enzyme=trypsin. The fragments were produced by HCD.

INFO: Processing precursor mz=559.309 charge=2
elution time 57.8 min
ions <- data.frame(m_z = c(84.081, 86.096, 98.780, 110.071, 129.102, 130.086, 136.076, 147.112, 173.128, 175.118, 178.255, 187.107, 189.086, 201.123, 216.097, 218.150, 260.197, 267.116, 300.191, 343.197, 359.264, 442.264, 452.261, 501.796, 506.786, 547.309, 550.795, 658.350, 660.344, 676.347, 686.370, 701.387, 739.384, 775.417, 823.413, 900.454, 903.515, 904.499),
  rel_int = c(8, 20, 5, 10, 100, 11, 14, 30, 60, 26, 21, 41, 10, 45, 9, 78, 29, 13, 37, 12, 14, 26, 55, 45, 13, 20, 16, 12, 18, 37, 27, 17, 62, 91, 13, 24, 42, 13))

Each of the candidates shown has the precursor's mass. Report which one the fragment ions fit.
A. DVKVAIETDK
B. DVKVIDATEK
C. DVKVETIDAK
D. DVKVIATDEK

Answer: C

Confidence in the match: 99%
Marked peaks:
- 84.081: Imm-K-NH3
- 86.096: Imm-L/I
- 129.102: y1-H2O
- 130.086: y1-NH3
- 147.112: y1
- 187.107: a2
- 201.123: y2-NH3
- 218.150: y2
- 343.197: b3
- 442.264: b4
- 452.261: y8++
- 501.796: y9++
- 547.309: y5
- 550.795: parent-NH3++
- 676.347: y6
- 775.417: y7
- 900.454: b8
- 903.515: y8